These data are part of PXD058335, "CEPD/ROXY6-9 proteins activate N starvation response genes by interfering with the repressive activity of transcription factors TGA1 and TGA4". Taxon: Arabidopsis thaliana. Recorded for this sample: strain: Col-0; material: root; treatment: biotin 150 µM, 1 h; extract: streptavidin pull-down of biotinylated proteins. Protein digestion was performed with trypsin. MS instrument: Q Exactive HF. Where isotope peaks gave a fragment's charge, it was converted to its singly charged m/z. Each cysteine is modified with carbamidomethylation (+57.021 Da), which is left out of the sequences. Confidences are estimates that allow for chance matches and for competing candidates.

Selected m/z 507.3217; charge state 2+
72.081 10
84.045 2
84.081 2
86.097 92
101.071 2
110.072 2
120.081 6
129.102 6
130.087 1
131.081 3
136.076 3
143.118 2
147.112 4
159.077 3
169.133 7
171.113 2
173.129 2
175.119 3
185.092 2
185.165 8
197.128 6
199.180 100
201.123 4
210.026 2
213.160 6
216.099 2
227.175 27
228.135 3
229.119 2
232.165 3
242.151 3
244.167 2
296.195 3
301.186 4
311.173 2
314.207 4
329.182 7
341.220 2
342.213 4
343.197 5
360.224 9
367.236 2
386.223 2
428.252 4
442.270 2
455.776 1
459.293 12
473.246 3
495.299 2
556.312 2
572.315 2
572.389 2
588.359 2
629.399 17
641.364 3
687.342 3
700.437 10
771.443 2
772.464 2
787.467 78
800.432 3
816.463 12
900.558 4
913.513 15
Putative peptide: none found